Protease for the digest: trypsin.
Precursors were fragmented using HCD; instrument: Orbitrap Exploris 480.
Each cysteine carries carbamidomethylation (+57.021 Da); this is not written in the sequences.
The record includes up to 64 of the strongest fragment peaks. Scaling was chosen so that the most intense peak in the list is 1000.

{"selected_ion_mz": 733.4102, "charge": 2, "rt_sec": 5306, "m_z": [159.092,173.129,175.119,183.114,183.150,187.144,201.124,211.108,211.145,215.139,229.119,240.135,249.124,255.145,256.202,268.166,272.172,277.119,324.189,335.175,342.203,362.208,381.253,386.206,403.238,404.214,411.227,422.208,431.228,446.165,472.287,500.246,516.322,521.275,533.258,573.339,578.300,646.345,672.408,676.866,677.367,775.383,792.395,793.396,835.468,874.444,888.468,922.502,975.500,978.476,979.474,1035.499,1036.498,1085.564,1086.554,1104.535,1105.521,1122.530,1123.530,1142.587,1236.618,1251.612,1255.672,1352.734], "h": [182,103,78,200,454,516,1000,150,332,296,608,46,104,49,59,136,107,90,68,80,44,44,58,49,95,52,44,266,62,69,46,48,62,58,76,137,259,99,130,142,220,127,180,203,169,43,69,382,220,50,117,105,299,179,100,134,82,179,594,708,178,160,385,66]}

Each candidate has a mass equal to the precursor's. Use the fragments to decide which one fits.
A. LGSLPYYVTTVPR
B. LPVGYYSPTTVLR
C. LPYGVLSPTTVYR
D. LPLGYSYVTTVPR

LPLGYSYVTTVPR (D).

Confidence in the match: 99%
Labelled peaks: y10 1142.587, a2 183.150, y11 1255.672, y8 922.502, b2 211.145, y9 1085.564, y7 835.468, y12++ 676.866, y5 573.339, internal-PLG 268.166, y6 672.408, y2 272.172, y1 175.119, y12 1352.734, internal-PLGY 431.228, b4 381.253, y2-NH3 255.145, y4 472.287
Likely also present: EVISGWDVGVSGMK, charge 2, m/z 732.37; its peaks: b2 229.119, y3 335.175, b3 342.203, y4 422.208, y5 521.275, y6 578.300, y7 677.367, y8 792.395, y9 978.476, y10 1035.499, y11 1122.530